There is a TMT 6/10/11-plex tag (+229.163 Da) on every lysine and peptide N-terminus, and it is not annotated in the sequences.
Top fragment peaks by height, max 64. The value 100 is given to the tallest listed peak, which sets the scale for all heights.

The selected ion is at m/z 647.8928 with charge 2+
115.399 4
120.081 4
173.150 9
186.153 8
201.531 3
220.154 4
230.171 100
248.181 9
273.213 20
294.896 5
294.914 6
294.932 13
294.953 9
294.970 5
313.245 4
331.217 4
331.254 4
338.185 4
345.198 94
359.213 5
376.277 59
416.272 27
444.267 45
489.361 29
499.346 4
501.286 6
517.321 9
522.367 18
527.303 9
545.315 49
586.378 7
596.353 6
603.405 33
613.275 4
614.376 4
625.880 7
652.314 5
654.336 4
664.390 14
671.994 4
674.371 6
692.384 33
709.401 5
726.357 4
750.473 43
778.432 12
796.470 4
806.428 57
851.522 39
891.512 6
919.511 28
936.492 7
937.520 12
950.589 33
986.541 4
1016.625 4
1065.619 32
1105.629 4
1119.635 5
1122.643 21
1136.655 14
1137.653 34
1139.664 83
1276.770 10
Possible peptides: {"DVTFNLK": 0.99}
Theoretical neutral mass: 1293.7698 Da
Mass error: +0.9 ppm
Intensity explained: 64%
Backbone bonds with an ion: 6 of 6
Measured neutral mass: 1293.771 Da
Order not fixed by the main ion series: none
Annotated peaks: imm. F 120.08, whole tag 230.17, b1 345.20, y1 376.28, a2 416.27, b2 444.27, y2 489.36, a3 517.32, b3-H2O 527.30, b3 545.32, y3-NH3 586.38, y3 603.41, a4 664.39, b4-H2O 674.37, b4 692.38, y4 750.47, a5 778.43, b5 806.43, y5 851.52, a6 891.51, b6 919.51, y6 950.59

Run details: This sample is of Canis lupus familiaris origin. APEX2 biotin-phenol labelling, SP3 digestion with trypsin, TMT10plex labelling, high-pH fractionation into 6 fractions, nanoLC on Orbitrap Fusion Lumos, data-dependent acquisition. Conditions of this sample: strain: MDCK-II. Proteins were subjected to digestion with trypsin. Measured on Orbitrap Fusion Lumos.